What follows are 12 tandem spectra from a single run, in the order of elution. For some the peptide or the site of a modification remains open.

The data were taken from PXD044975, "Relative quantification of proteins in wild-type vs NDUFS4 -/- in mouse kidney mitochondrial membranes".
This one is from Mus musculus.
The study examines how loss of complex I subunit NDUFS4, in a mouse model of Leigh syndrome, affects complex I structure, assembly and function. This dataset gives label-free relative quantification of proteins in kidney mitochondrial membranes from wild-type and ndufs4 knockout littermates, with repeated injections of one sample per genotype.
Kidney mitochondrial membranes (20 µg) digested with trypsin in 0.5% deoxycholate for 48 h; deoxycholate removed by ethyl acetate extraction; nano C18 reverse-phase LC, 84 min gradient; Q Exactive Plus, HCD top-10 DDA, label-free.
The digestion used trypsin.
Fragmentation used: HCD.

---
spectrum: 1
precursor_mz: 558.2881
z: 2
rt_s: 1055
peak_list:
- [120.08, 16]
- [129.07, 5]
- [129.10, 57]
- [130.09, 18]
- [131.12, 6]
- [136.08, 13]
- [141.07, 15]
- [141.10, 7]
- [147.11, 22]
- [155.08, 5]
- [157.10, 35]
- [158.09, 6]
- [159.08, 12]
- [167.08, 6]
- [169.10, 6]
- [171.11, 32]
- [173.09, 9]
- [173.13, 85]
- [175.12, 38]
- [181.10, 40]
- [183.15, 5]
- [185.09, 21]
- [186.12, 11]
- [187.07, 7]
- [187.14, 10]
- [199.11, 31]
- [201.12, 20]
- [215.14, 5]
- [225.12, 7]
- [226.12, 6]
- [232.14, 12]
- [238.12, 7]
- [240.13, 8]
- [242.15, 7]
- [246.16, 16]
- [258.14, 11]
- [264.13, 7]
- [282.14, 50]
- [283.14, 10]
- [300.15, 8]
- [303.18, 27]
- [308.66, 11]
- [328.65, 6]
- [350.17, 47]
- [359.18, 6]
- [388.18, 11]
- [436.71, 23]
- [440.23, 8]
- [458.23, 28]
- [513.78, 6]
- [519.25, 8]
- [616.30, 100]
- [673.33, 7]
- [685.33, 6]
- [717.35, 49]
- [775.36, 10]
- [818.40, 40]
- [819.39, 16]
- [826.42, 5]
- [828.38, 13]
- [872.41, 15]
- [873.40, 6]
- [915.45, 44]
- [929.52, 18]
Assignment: SLPTTPSEQR (confident, 99%)
Taxon: Mus musculus | Residues whose order the peaks leave open: S1-L2, S7-E8
Peak assignments: 157.10: int PS-CO; 158.09: y1-NH3; 167.08: int PS-H2O; 171.11: int PT-CO; 173.13: a2; 175.12: y1; 181.10: int PT-H2O; 185.09: int PS; 199.11: int PT; 201.12: b2; 282.14: int PTT-H2O; 300.15: int PTT; 303.18: y2; 308.66: y5++; 350.17: y6-H2O++; 458.23: y8++; 519.25: y4; 616.30: y5; 717.35: y6; 818.40: y7; 915.45: y8

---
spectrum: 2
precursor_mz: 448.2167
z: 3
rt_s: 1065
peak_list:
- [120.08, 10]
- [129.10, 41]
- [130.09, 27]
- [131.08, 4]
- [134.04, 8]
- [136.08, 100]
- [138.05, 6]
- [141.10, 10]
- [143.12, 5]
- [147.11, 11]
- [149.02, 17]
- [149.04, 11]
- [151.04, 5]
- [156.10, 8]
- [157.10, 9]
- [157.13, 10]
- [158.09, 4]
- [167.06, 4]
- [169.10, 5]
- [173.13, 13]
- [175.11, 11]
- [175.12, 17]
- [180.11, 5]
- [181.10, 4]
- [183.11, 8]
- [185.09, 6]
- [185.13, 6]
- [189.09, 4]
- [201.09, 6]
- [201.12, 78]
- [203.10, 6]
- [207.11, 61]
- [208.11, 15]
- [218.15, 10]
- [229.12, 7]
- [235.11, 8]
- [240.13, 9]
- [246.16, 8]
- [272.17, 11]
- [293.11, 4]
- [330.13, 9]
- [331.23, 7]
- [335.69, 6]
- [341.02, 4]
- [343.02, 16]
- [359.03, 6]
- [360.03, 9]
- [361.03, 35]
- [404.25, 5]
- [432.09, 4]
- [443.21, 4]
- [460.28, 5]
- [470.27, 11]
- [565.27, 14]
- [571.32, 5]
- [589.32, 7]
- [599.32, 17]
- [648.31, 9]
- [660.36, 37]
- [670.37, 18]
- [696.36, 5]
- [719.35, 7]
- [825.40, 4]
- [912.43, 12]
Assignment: DITTSEYEKEK (leaning, 80%)
Peak assignments: 129.10: y1-H2O; 130.09: y1-NH3; 136.08: imm Y; 147.11: y1; 201.12: a2; 229.12: b2; 404.25: y3; 696.36: y5; 825.40: y6; 912.43: y7

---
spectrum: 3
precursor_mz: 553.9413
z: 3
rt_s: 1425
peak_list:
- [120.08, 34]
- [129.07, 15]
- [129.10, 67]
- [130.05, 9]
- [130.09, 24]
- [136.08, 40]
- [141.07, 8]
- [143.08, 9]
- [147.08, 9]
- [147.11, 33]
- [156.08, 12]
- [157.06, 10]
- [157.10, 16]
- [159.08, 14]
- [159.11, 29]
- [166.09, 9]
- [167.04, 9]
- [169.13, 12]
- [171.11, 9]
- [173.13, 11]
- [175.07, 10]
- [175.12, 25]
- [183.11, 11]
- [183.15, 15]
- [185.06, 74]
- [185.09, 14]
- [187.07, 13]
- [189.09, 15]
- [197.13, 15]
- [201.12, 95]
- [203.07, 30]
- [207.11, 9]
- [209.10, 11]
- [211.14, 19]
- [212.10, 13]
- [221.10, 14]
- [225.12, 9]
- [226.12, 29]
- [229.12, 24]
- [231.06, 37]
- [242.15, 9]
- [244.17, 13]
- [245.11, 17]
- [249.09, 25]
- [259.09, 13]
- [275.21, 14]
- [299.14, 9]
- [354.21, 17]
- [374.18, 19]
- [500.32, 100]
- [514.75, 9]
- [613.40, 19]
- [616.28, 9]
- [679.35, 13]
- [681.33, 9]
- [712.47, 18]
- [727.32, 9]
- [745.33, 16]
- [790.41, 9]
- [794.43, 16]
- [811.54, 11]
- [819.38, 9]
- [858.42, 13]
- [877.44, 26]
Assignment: DDSSGEEEVVIPQKK (confident, 99%)
Taxon: Mus musculus | Residues whose order the peaks leave open: S3-E8, P12-Q13
Peak assignments: 129.10: y1-H2O; 130.09: y1-NH3; 147.11: y1; 203.07: a2; 231.06: b2; 242.15: y4-NH3++; 275.21: y2; 354.21: int PQK; 500.32: y4; 613.40: y5; 712.47: y6; 811.54: y7

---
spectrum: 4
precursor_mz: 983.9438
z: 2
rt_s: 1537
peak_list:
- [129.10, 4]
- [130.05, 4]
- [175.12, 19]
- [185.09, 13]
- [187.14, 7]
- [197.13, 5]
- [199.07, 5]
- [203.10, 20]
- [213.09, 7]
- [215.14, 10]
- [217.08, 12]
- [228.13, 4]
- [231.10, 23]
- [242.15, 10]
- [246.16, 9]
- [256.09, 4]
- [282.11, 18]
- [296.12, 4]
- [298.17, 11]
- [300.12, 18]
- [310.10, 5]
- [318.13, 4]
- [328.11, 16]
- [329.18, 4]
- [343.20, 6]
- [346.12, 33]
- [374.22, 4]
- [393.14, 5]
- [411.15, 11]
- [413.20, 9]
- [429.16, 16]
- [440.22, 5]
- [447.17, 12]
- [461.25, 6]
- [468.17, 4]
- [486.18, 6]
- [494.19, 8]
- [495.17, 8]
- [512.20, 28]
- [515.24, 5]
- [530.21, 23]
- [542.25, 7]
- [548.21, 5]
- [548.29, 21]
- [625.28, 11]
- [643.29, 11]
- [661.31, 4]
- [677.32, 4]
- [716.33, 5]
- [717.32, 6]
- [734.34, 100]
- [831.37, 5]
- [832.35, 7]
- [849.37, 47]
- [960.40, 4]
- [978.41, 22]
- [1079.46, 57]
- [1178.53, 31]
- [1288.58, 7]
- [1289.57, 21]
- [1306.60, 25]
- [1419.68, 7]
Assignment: TEDTTIQVTEN(deam)GESSQAR (confident, 99%)
Taxon: Mus musculus | Residues whose order the peaks leave open: T1-E2, E13-S14
Peak assignments: 175.12: y1; 187.14: int TI-CO; 197.13: int TI-H2O; 199.07: int DT-H2O; 203.10: a2; 213.09: b2-H2O; 215.14: int TI; 217.08: int DT; 228.13: int QV; 231.10: b2; 242.15: int IQ; 246.16: y2; 318.13: a3; 328.11: b3-H2O; 329.18: int QVT; 343.20: int TIQ; 346.12: b3; 374.22: y3; 429.16: b4-H2O; 447.17: b4; 461.25: y4; 530.21: b5-H2O; 643.29: b6-H2O; 661.31: b6; 677.32: y6; 716.33: y7-H2O; 717.32: y7-NH3; 734.34: y7; 832.35: y8-NH3; 849.37: y8; 960.40: y9-H2O; 978.41: y9; 1079.46: y10; 1178.53: y11; 1288.58: y12-H2O; 1289.57: y12-NH3; 1306.60: y12; 1419.68: y13

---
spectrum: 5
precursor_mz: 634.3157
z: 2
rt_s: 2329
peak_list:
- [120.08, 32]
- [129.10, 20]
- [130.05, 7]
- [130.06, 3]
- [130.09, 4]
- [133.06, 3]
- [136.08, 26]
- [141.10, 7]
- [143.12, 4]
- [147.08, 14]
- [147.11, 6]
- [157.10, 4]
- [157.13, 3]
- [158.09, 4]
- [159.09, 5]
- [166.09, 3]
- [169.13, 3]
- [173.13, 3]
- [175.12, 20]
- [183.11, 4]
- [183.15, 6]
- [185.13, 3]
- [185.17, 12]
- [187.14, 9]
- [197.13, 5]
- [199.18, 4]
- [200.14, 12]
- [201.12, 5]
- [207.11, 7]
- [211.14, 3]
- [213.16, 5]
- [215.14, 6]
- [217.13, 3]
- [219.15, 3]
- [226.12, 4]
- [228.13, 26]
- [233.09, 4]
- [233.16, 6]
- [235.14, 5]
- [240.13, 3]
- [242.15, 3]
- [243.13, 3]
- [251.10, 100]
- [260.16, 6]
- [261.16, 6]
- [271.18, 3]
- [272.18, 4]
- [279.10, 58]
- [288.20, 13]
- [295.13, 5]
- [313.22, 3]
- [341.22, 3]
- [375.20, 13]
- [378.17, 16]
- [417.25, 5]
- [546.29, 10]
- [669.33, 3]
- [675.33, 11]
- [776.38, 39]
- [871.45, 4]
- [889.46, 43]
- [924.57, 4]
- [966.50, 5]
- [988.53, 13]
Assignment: DYVEETELIR via the M+1 peak (tentative, 50%)
Peak assignments: 136.08: imm Y; 158.09: y1-NH3; 175.12: y1; 215.14: int EL-CO; 243.13: int EL; 251.10: a2; 271.18: y2-NH3; 279.10: b2; 288.20: y2; 378.17: b3; 871.45: y7-H2O; 889.46: y7; 988.53: y8

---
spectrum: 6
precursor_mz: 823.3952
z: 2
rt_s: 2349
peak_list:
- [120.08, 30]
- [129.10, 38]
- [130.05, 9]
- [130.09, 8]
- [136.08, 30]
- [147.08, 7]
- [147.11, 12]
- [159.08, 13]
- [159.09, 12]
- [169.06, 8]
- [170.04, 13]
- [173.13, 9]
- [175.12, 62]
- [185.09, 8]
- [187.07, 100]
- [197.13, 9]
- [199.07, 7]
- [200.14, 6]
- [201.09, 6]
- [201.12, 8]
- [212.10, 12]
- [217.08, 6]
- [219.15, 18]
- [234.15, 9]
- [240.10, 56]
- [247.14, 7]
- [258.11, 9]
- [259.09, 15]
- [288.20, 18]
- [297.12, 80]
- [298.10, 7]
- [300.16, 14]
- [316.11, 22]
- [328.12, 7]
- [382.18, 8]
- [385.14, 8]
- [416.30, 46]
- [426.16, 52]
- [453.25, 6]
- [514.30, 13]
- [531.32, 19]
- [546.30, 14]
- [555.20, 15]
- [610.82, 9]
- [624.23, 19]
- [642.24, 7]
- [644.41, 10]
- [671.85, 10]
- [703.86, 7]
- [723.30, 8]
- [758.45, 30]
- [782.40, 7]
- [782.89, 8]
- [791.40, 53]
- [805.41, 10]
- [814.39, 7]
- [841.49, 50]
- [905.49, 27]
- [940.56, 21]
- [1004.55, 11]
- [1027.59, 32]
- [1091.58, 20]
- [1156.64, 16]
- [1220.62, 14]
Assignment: AN(-nh3)AGEESVM(ox)NLDKLR (leaning, 70%)
Peak assignments: 159.08: int GE-CO; 169.06: b2; 175.12: y1; 187.07: int GE; 199.07: int ES-H2O; 212.10: a3; 217.08: int ES; 240.10: b3; 258.11: int AGE; 259.09: int EE; 288.20: y2; 297.12: b4; 298.10: int GEE-H2O; 316.11: int GEE; 416.30: y3; 426.16: b5; 453.25: y7++; 514.30: y4-NH3; 531.32: y4; 546.30: y9++; 555.20: b6; 610.82: y10++; 624.23: b7-H2O; 642.24: b7; 644.41: y5; 671.85: y12-CH4SO++; 703.86: y12++; 723.30: b8-H2O; 758.45: y6; 791.40: precursor-CH4SO++; 814.39: precursor-H2O++; 841.49: y7-CH4SO; 905.49: y7; 940.56: y8-CH4SO; 1004.55: y8; 1027.59: y9-CH4SO; 1091.58: y9; 1156.64: y10-CH4SO; 1220.62: y10

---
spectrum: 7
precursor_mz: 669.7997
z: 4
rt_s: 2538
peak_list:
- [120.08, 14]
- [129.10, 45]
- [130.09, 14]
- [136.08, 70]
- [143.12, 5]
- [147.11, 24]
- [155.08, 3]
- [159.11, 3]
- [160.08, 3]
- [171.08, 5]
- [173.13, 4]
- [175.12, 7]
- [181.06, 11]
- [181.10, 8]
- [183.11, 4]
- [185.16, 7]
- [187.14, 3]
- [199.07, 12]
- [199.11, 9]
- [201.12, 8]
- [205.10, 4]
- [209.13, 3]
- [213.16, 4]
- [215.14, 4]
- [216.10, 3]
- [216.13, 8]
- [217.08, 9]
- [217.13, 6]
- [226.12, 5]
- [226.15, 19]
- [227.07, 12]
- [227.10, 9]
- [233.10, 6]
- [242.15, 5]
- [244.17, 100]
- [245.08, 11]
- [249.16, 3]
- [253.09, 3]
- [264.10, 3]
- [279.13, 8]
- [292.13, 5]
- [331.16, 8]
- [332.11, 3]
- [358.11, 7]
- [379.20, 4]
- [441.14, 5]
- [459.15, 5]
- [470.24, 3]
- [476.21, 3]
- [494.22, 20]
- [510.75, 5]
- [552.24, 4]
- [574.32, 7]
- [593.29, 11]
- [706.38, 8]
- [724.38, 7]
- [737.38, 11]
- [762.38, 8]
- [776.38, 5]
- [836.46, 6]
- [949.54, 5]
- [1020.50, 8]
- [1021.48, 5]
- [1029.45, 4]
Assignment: EDMTDDLDHYNNTYLVYSKDPK (fairly confident, 90%)
Taxon: Mus musculus | Residues whose order the peaks leave open: E1-D2, M3-Y14, S18-D20
Peak assignments: 129.10: y1-H2O; 130.09: y1-NH3; 136.08: imm Y; 147.11: y1; 185.16: int LV-CO; 205.10: int MT-CO; 213.16: int LV; 216.10: int NT; 216.13: int SK; 217.08: a2; 226.15: y2-H2O; 227.07: b2-H2O; 233.10: int MT; 244.17: y2; 245.08: b2; 253.09: int DH; 331.16: int SKD; 332.11: int TDD; 358.11: b3-H2O; 379.20: int YSK; 459.15: b4-H2O; 494.22: int YSKD; 574.32: y5; 737.38: y6; 836.46: y7; 949.54: y8

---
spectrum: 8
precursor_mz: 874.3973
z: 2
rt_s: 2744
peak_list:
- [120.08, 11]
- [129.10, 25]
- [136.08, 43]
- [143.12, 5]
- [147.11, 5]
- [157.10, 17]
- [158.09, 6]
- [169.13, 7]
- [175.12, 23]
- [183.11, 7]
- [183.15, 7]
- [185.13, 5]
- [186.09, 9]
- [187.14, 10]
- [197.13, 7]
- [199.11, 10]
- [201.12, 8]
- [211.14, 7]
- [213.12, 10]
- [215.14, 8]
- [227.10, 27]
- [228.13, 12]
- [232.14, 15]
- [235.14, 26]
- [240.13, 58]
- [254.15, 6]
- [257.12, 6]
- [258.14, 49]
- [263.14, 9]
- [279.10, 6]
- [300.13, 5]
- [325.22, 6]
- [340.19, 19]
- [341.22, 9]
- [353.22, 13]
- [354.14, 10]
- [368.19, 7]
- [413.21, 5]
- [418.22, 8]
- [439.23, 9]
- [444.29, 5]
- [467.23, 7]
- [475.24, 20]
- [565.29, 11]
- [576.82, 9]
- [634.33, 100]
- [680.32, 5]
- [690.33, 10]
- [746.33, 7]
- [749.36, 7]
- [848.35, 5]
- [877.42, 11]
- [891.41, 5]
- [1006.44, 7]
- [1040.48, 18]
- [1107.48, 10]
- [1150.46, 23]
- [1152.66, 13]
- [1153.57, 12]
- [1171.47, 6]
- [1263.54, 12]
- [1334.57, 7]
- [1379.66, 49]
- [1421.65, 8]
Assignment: VYGSGLTDQM(ox)DFWGR (leaning, 80%)
Peak assignments: 120.08: imm F; 136.08: imm Y; 158.09: y1-NH3; 175.12: y1; 232.14: y2; 235.14: a2; 263.14: b2; 418.22: y3; 565.29: y4; 680.32: y5; 891.41: y7-CH4SO; 1006.44: y8-CH4SO; 1107.48: y9-CH4SO; 1421.65: y13-CH4SO

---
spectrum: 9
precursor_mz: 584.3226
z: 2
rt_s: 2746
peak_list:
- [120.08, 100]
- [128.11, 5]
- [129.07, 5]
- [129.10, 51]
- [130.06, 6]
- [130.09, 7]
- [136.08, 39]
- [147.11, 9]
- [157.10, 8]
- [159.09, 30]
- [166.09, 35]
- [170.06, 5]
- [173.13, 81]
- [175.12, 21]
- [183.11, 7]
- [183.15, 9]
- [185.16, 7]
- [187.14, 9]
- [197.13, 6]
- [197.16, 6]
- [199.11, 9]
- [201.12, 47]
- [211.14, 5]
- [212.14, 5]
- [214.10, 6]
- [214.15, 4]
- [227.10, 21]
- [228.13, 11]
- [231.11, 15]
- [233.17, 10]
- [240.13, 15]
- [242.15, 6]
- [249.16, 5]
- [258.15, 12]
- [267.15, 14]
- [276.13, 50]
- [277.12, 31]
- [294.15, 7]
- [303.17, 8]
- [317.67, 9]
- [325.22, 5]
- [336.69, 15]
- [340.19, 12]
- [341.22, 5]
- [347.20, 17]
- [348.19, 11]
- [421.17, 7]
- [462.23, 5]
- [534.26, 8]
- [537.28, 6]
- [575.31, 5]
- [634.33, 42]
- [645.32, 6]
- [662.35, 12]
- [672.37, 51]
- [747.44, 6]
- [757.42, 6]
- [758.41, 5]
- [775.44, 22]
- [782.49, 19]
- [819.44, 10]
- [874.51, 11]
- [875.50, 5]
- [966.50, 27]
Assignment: KLYEQLVQF (confident, 99%)
Residues whose order the peaks leave open: K1-Q5
Peak assignments: 120.08: imm F; 136.08: imm Y; 166.09: y1; 276.13: y2-H2O; 277.12: y2-NH3; 294.15: y2; 341.22: int QLV; 421.17: int YEQ; 645.32: b5-NH3; 662.35: b5; 747.44: a6; 757.42: b6-H2O; 758.41: b6-NH3; 775.44: b6; 874.51: b7

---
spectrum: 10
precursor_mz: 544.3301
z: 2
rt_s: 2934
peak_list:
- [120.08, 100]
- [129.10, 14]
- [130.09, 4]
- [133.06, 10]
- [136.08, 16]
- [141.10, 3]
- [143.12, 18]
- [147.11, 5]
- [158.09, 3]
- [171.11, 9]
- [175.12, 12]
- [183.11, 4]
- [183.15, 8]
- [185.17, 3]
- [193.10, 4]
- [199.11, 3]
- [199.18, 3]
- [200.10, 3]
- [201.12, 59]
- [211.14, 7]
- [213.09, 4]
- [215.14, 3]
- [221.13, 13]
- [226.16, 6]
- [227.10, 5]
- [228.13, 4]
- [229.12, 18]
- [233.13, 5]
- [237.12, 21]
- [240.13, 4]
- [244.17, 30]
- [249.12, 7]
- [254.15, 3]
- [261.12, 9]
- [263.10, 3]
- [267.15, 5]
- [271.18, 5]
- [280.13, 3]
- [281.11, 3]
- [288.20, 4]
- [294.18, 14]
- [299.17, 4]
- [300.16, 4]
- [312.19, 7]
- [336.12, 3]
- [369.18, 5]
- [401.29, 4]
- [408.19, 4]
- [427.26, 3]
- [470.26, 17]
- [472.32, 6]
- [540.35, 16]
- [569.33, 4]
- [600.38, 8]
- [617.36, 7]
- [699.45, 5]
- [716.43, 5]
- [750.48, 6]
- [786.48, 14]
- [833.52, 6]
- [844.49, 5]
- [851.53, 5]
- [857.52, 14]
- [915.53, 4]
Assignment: KQGLLPLTFA (leaning, 70%)
Peak assignments: 120.08: imm F; 237.12: y2; 240.13: b2-NH3; 294.18: int PLT-H2O; 299.17: int QGL; 312.19: int PLT; 427.26: b4; 540.35: b5; 750.48: b7; 833.52: b8-H2O; 851.53: b8

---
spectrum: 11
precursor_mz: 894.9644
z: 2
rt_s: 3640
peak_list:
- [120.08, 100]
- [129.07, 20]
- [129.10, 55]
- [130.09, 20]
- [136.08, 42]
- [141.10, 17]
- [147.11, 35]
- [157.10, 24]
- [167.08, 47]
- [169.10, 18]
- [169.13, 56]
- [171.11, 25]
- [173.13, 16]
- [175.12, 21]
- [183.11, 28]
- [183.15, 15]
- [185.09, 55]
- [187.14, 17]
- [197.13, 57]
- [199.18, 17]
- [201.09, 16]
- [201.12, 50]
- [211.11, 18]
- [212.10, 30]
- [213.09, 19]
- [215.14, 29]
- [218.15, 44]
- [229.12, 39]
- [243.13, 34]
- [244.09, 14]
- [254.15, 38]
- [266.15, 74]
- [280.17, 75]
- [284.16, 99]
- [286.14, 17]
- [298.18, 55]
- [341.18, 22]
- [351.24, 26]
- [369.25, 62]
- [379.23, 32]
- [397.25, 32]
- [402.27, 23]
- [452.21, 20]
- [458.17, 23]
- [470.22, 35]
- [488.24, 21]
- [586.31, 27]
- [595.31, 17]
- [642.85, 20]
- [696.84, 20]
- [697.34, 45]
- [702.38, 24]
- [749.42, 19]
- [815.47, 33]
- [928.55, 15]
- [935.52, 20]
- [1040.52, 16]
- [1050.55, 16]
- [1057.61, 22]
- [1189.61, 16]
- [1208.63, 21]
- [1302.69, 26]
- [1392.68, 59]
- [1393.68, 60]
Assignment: VPSLPNMDSVFAEAIAK (confident, 99%)
Taxon: Mus musculus | Residues whose order the peaks leave open: V1-P2, P5-M7, S9-V10, F11-E13, A14-I15
Peak assignments: 120.08: imm F; 129.10: y1-H2O; 130.09: y1-NH3; 147.11: y1; 169.13: a2; 197.13: b2; 201.12: y2-NH3; 218.15: y2; 266.15: b3-H2O; 280.17: int PSL-H2O; 284.16: b3; 298.18: int PSL; 369.25: a4; 379.23: b4-H2O; 397.25: b4; 402.27: y4; 458.17: int PNMD; 696.84: y13++; 749.42: y7; 935.52: y9; 1040.52: b10; 1050.55: y10; 1392.68: y13; 1393.68: y13 M+1

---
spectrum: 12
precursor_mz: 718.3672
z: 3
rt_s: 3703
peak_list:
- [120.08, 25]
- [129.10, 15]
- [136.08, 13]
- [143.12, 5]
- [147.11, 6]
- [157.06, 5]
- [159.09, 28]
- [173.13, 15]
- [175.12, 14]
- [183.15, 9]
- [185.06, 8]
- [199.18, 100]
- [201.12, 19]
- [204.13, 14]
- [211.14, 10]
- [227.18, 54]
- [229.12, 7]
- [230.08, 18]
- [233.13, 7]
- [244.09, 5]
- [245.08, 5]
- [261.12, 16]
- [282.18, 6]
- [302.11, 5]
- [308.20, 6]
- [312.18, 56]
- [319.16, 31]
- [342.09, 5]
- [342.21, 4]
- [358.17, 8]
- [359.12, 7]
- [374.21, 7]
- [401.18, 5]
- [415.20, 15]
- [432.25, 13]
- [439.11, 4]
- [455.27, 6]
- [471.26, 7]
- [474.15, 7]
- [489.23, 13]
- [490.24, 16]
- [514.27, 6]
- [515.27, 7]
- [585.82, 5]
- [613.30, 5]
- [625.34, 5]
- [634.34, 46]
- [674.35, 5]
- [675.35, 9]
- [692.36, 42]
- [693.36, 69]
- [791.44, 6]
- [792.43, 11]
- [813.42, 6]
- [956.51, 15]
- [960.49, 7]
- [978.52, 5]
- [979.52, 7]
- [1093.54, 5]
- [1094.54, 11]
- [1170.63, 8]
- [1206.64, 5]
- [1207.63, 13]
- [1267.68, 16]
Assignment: NN(deam)EDVSIIPPLFTVSVDHR (leaning, 65%); else N(deam)NEDVSIIPPLFTVSVDHR (doubtful, 30%)
Localization is not certain.
Taxon: Mus musculus
Peak assignments for the first candidate: 120.08: imm F; 175.12: y1; 230.08: b2; 308.20: int IPP; 312.18: y2; 342.09: b3-NH3; 359.12: b3; 474.15: b4; 585.82: y10++; 625.34: y11-H2O++; 634.34: y11++; 813.42: y7; 960.49: y8; 1170.63: y10; 1267.68: y11